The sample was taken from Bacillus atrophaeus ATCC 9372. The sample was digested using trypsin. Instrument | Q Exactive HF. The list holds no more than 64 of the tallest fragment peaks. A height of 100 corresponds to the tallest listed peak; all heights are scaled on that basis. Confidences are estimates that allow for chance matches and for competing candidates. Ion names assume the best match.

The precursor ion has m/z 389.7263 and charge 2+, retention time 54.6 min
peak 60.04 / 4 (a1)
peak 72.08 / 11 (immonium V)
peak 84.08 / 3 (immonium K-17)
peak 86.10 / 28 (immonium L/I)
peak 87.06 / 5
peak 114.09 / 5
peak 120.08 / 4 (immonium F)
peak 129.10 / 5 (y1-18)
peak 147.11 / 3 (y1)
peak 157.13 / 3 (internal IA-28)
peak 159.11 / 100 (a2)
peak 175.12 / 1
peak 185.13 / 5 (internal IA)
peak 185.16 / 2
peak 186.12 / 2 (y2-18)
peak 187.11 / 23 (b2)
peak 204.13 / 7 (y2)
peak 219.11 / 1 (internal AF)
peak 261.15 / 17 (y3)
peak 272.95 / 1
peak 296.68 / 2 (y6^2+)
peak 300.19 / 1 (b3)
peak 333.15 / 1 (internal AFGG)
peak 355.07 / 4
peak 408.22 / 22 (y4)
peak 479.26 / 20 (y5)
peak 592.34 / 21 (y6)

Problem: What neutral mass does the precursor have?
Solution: Subtract 1.00728 from the m/z and multiply the result by 2: 777.438 Da.

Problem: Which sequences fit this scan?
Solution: SVIAFGGK (confident, 99%)

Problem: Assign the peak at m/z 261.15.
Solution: Identity of m/z 261.15: y3 - the last 3 residues (GGK), charge 1+.

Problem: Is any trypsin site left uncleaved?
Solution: The peptide contains none.

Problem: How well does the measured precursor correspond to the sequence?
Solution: We calculate m/z 389.7265, so the error is -0.6 ppm.

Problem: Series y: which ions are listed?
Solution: y1, y2, y3, y4, y5 and y6.